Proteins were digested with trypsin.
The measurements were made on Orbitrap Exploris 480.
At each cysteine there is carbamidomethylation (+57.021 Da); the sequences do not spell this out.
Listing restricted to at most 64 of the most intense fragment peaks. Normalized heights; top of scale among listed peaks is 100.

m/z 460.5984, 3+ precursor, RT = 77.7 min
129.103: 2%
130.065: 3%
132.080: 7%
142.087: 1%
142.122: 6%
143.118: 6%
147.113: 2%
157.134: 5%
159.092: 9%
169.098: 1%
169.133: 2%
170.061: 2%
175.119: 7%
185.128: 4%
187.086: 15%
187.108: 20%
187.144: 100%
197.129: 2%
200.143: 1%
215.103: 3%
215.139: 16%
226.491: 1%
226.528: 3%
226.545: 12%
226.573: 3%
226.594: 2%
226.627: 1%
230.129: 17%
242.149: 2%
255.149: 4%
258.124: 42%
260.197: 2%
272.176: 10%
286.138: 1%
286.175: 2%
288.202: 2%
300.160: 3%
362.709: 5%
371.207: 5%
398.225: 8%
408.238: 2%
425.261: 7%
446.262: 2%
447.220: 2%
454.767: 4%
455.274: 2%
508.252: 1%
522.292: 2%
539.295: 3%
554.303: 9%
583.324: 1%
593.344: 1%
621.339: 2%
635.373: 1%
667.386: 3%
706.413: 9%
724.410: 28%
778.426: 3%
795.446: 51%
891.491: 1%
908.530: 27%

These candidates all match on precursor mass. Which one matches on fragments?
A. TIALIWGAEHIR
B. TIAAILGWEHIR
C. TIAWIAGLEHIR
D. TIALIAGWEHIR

Answer: C

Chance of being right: 0.99
Labelled peaks:
a2: 187.144
y7: 795.446
internal-AW: 258.124
y6: 724.410
y8: 908.530
internal-AW-CO: 230.129
b2: 215.139
immonium W: 159.092
y4: 554.303
y7 2+: 398.225
y3: 425.261
y1: 175.119
internal-IAW: 371.207
internal-IA-CO: 157.134
y6 2+: 362.709
y8 2+: 454.767
internal-IA: 185.128
y5: 667.386
y7-NH3: 778.426
y9-NH3 2+: 539.295
y2: 288.202
b3: 286.175
y3-NH3: 408.238
internal-IAG: 242.149
b2-H2O: 197.129
y10 2+: 583.324
Probable second peptide in the scan: DVAIDFLK, charge 2, m/z 460.76; its peaks: y1 147.113, b2 215.103, y2 260.197, b3 286.138, y4 522.292, y5 635.373, y6 706.413